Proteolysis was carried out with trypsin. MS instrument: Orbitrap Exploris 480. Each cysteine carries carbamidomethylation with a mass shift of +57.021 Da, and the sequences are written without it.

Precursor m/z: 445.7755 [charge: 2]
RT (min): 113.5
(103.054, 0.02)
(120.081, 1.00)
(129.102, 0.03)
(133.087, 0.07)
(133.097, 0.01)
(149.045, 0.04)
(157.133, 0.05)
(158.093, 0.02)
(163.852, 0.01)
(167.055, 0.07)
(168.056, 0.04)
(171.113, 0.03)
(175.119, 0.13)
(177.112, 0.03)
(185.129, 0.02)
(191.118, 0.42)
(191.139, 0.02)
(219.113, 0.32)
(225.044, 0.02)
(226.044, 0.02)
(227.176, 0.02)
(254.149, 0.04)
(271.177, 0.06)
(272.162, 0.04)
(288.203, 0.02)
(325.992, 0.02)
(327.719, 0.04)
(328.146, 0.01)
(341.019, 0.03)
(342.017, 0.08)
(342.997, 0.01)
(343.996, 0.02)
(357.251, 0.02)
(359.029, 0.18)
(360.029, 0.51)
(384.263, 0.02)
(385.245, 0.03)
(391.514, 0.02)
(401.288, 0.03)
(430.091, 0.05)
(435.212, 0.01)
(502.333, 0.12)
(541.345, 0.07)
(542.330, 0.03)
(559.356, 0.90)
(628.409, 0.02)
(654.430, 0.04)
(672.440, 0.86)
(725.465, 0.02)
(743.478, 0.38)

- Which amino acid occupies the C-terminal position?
  That is arginine (R).

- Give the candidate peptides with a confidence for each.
  FAIGTLIR
Assignment confidence: 99%

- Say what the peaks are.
  175.119  y1 +R
288.203  y2 +I
401.288  y3 +L
502.333  y4 +T
559.356  y5 +G
672.440  y6 +I
743.478  y7 +A
219.113  b2 +FA
158.093  y1-NH3
271.177  y2-NH3
384.263  y3-NH3
541.345  y5-H2O
542.330  y5-NH3
654.430  y6-H2O
327.719  y6-H2O++
725.465  y7-H2O
191.118  a2
157.133  internal AI-CO
171.113  internal IG
185.129  internal AI
227.176  internal LI
254.149  internal IGT-H2O
272.162  internal IGT
385.245  internal IGTL
120.081  immonium F

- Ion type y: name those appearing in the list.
  y1, y2, y3, y4, y5, y6 and y7.